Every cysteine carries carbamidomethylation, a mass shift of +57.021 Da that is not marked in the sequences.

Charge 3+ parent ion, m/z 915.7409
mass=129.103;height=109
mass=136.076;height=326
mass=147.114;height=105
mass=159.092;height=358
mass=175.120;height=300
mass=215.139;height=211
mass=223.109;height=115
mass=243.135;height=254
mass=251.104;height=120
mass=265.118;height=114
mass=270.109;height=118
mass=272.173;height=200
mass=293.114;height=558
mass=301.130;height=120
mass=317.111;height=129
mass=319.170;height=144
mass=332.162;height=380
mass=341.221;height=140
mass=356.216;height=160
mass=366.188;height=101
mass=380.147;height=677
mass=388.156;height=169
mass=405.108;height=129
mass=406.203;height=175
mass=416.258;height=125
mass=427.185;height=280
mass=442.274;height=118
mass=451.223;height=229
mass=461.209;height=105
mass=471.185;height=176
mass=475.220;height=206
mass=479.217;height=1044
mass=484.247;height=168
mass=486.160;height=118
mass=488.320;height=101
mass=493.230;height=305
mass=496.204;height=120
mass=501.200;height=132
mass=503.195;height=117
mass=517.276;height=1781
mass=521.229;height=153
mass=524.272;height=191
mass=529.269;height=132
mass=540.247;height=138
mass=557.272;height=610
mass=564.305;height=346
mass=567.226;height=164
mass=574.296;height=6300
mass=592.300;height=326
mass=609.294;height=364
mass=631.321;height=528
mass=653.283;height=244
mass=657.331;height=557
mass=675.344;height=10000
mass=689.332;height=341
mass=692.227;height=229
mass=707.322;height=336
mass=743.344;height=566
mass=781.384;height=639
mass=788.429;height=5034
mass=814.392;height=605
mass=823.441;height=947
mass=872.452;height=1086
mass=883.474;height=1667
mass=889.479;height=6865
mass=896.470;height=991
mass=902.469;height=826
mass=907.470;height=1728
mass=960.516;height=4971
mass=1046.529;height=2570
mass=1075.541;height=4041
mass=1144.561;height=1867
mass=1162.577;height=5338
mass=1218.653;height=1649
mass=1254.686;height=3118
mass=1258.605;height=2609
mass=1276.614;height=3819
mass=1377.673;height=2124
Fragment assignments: y1 175.120 | y3 319.170 | y5 517.276 | y6 574.296 | y7 675.344 | y8 788.429 | y9 889.479 | y10 960.516 | y11 1075.541 | y12 1162.577 | y13 1276.614 | b4 479.217 | b5 592.300 | b6 707.322 | y6-NH3 557.272 | y7-H2O 657.331 | y9-NH3 872.452 | y11-H2O²⁺ 529.269 | y12-H2O 1144.561 | y13-H2O 1258.605 | b3-H2O 332.162 | b4-H2O 461.209 | a4 451.223 | a5 564.305 | internal-TL 215.139 | internal-SY-CO 223.109 | internal-EI 243.135 | internal-SY 251.104 | internal-YE-CO 265.118 | internal-YE 293.114 | internal-WN 301.130 | internal-NSD 317.111 | internal-SYE 380.147 | internal-DCE 405.108 | internal-SYEI 493.230 | internal-YEID 521.229 | immonium Y 136.076 | immonium W 159.092
Top hit: VSYEIDCEEGTWNSDATLTGPTGSR [99%]
Mods: only the fixed ones
Calculated monoisotopic mass: 2744.1872 Da
Explained intensity: 73%
Bonds covered: 14 of 24
From protein: Lengsin (BN1205_020740, B6KDM7)
Observed mass: 2744.201 Da

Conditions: Species in the dataset: Homo sapiens and Toxoplasma gondii RH. Digestion protease: trypsin. Measurements were performed with Q Exactive HF as the instrument.